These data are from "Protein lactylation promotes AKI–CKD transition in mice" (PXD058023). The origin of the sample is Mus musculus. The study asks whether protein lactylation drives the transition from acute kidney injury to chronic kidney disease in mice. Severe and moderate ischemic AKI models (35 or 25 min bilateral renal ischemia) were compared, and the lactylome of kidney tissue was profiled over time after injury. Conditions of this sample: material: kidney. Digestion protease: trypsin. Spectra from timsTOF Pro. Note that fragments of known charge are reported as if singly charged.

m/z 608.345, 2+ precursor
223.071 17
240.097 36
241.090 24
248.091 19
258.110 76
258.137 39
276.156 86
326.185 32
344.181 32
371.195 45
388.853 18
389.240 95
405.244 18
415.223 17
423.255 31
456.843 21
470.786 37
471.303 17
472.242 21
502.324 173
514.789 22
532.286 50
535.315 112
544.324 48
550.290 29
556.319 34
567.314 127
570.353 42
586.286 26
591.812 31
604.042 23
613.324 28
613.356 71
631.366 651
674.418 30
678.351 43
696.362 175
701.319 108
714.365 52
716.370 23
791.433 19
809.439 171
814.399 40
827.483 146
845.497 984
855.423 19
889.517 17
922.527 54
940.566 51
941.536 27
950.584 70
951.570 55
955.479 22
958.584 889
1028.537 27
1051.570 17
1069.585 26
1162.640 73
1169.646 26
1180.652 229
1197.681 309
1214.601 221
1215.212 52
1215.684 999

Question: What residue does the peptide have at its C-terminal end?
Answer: Lysine (K)

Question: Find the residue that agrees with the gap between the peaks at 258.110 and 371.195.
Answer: The interval measures 113.085 and matches leucine or isoleucine (L/I), residue mass 113.084.

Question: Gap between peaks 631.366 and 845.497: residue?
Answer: The step is 214.131; lysine (K) with hydroxyisobutyrylation has residue mass 214.132 and matches it.

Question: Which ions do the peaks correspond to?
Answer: 276.156 (y2 +EK), 389.240 (y3 +I), 502.324 (y4 +L), 631.366 (y5 +E), 845.497 (y6 +K(hib)), 423.255 (y6^2), 958.584 (y7 +I), 258.110 (b2 +EQ), 371.195 (b3 +I), 714.365 (b5 +K(hib)E), 1069.585 (b8 +LIE), 613.356 (y5-18), 827.483 (y6-18), 940.566 (y7-18), 470.786 (y7-18^2), 535.315 (y8-17^2), 240.097 (b2-18), 567.314 (b4-18), 696.362 (b5-18), 809.439 (b6-18), 922.527 (b7-18), 1051.570 (b8-18), 1215.684 (prec), 344.181 (K(hib)E internal), 570.353 (IK(hib)EL internal)

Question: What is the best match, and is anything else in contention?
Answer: EQIK(hib)ELIEK [90%]

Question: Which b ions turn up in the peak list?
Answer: b2, b3, b5 and b8.

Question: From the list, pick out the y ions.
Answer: y2, y3, y4, y5, y6 and y7.